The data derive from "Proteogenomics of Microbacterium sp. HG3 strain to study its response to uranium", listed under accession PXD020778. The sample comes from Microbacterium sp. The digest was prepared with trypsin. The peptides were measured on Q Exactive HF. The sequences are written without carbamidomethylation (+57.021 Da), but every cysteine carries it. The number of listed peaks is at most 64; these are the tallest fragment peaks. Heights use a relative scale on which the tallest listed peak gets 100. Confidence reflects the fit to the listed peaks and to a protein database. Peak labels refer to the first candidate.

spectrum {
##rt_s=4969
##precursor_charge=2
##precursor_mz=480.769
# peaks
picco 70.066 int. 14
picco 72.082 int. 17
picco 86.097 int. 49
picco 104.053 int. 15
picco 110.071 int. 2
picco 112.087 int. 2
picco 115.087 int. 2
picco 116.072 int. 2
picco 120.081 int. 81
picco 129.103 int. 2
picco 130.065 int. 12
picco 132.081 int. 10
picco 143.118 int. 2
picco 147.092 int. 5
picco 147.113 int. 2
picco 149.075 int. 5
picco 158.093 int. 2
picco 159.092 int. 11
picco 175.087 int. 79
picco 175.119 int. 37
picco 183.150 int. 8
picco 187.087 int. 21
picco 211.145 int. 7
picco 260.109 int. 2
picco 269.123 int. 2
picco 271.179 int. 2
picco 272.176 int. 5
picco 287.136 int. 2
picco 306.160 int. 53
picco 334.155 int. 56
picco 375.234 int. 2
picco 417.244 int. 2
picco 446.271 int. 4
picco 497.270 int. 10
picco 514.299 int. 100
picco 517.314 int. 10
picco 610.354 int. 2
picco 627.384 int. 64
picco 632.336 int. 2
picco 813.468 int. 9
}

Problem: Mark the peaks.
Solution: 70.066 [imm. P], 86.097 [imm. L/I], 112.087 [imm. R-NH3], 120.081 [imm. F], 158.093 [y1-NH3+], 159.092 [imm. W], 175.119 [y1+], 183.150 [int(LP-CO)], 211.145 [int(LP)], 287.136 [y2-NH3+], 306.160 [a2+], 334.155 [b2+], 417.244 [y3+], 497.270 [y4-NH3+], 514.299 [y4+], 610.354 [y5-NH3+], 627.384 [y5+], 813.468 [y6+]

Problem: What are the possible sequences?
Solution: FWLPIER [near certain, 99%]

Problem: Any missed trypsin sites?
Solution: None were missed.

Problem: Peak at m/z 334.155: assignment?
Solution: m/z 334.155: b2+, the first 2 residues (FW), charge 1+.

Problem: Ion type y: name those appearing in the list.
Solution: y1, y3, y4, y5 and y6.

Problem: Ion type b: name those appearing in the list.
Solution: b2.